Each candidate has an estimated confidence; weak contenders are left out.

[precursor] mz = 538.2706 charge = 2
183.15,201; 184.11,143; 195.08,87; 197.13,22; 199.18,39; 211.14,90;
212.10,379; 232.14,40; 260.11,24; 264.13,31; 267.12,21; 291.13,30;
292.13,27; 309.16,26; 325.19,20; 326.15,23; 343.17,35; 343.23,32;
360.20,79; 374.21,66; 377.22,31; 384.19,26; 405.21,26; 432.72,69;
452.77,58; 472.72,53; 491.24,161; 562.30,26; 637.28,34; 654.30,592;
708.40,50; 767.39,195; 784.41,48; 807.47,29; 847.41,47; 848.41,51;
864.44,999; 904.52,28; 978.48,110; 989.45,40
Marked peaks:
232.14 → y2+ +GR
360.20 → y3+ +Q
491.24 → y4+ +M
654.30 → y5+ +Y
767.39 → y6+ +I
864.44 → y7+ +P
432.72 → y7++
978.48 → y8+ +N
212.10 → b2+ +PN
309.16 → b3+ +P
343.17 → y3-NH3+
637.28 → y5-NH3+
847.41 → y7-NH3+
195.08 → b2-NH3+
292.13 → b3-NH3+
405.21 → b4-NH3+
184.11 → a2+
183.15 → internal PI-CO
211.14 → internal PI
260.11 → internal MQ
325.19 → internal NPI
374.21 → internal PIY
Putative peptide: PNPIYMQGR [99%]
Monoisotopic mass: 1074.5280 Da
Error: -1.3 ppm
Matched intensity: 84%
Cleavages seen: 7 of 8
Observed mass: 1074.527 Da
Peptide ends: one end was not made by the enzyme

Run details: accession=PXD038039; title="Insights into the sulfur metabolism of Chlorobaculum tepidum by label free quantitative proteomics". The sample originates from Chlorobaculum tepidum TLS. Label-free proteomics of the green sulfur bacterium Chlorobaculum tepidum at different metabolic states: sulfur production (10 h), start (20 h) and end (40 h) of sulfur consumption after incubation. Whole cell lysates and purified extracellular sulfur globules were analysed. Lysis in S-TRAP buffer, TCEP/IAA, S-TRAP digestion, C18 desalting; nanoLC (C18, 45 min gradient for globules, 180 min for cells) on Orbitrap Fusion Lumos, DDA, HCD. Recorded for this sample: material: whole cell lysate; time: 20 hours post incubation. Enzyme used for proteolysis: trypsin. Fragmentation = HCD.